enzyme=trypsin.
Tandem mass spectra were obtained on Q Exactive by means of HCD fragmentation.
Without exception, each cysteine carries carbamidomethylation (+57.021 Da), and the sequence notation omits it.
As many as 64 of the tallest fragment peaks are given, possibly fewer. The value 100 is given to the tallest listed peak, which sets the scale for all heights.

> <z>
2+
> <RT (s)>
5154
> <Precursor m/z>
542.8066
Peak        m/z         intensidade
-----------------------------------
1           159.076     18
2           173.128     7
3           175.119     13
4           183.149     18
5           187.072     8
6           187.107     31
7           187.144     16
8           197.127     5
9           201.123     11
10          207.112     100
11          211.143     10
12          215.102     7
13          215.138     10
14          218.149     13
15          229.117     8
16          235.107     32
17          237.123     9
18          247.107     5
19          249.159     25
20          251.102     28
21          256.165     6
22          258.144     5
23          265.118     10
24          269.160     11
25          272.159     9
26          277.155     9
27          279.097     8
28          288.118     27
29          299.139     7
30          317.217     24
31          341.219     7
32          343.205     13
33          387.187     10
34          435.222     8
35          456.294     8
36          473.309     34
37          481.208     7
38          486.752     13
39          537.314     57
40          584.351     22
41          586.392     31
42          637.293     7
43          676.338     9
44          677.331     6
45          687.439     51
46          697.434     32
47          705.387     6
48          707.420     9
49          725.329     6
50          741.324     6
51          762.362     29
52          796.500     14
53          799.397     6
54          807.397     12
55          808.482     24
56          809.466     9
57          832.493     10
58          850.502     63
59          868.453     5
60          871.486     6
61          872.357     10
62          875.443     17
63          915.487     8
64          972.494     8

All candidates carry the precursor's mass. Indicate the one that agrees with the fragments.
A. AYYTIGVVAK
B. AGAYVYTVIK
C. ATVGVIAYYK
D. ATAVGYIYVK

A

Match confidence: 99%
Ion assignments:
201.123: y2-NH3
207.112: a2
218.149: y2
235.107: b2
256.165: internal GVV
272.159: internal TIG
317.217: y3
435.222: internal YTIG
473.309: y5
481.208: b4-H2O
586.392: y6
687.439: y7
832.493: y8-H2O
850.502: y8